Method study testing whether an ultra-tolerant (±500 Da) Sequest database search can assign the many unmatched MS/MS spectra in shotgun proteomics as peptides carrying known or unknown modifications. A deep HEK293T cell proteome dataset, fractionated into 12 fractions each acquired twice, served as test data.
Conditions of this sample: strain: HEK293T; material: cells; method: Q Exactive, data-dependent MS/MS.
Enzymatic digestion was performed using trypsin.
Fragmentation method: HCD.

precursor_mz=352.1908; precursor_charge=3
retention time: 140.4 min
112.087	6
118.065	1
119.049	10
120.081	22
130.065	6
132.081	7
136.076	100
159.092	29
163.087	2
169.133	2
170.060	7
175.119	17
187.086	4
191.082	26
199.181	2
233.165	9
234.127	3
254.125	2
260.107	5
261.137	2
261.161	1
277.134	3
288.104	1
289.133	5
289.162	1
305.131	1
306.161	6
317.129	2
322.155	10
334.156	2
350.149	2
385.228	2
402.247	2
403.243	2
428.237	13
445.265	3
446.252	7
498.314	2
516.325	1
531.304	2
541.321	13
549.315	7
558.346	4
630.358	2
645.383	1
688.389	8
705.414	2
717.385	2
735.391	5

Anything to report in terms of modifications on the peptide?
The answer is no.

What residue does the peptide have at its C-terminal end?
R (arginine).

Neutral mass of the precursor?
A neutral mass of 1053.551 Da follows from (m/z − 1.00728) × 3.

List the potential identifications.
YWFLNRR (prob. 99%)

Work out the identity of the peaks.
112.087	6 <R-NH3 immonium>
118.065	1 <?>
119.049	10 <?>
120.081	22 <F immonium>
130.065	6 <?>
132.081	7 <?>
136.076	100 <Y immonium>
159.092	29 <W immonium>
163.087	2 <?>
169.133	2 <?>
170.060	7 <?>
175.119	17 <y1>
187.086	4 <?>
191.082	26 <?>
199.181	2 <?>
233.165	9 <internal FL-CO>
234.127	3 <?>
254.125	2 <?>
260.107	5 <?>
261.137	2 <?>
261.161	1 <internal FL>
277.134	3 <?>
288.104	1 <?>
289.133	5 <?>
289.162	1 <?>
305.131	1 <?>
306.161	6 <internal WF-CO>
317.129	2 <?>
322.155	10 <a2>
334.156	2 <internal WF>
350.149	2 <b2>
385.228	2 <?>
402.247	2 <?>
403.243	2 <?>
428.237	13 <y3-NH3>
445.265	3 <y3>
446.252	7 <y6++>
498.314	2 <?>
516.325	1 <?>
531.304	2 <internal FLNR>
541.321	13 <y4-NH3>
549.315	7 <?>
558.346	4 <y4>
630.358	2 <?>
645.383	1 <?>
688.389	8 <y5-NH3>
705.414	2 <y5>
717.385	2 <?>
735.391	5 <?>

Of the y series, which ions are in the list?
y1, y3, y4, y5 and y6.